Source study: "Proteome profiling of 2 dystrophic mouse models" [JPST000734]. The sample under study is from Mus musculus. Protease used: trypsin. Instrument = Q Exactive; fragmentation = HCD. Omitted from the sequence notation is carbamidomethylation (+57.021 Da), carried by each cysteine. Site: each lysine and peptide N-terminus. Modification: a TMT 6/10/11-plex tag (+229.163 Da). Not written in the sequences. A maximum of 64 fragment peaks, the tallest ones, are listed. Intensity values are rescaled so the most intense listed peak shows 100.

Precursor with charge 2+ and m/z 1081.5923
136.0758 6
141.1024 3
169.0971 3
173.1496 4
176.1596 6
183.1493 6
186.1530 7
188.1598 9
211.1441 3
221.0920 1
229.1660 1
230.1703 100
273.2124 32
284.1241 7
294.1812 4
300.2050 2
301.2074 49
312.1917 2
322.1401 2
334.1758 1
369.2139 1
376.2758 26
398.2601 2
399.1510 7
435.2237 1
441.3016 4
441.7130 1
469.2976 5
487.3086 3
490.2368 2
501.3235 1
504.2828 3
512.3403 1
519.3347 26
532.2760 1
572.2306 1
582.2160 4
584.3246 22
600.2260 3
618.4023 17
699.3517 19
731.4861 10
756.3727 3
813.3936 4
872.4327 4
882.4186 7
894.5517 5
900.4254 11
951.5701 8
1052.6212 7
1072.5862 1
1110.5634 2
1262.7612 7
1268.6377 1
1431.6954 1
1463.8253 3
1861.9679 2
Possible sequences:
* APADDGGSPITGYLVE(me)K, highly likely, 90%
Mods: methylation on E16 | Theoretical neutral mass: 2161.1672 Da | Share of listed intensity explained: 90% | Bond coverage: 15 of 16 | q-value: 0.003 | From protein: Titin (Ttn, A2ASS6) | Position in protein: 21299-21315 | Residues whose order the peaks leave open: P9-I10
Peak assignments: y1 376.2758, y2 519.3347, y3 618.4023, y4 731.4861, y5 894.5517, y6 951.5701, y7 1052.6212, y9 1262.7612, y12 1463.8253, y16 1861.9679, b1 301.2074, b2 398.2601, b3 469.2976, b4 584.3246, b5 699.3517, b6 756.3727, b7 813.3936, b8 900.4254, b10 1110.5634, b12 1268.6377, b13 1431.6954, y2-H2O 501.3235, b8-H2O 882.4186, a1 273.2124, a3 441.3016, a8 872.4327, precursor-H2O++ 1072.5862, int(PA-CO) 141.1024, int(PA) 169.0971, int(PI-CO) 183.1493, int(PI) 211.1441, int(GY) 221.0920, int(PAD) 284.1241, int(PIT-H2O) 294.1812, int(PIT) 312.1917, int(TGY) 322.1401, int(GYL) 334.1758, int(PITG) 369.2139, int(PADD) 399.1510, int(ITGY) 435.2237, int(PITGY) 532.2760, imm Y 136.0758, cleaved tag 230.1703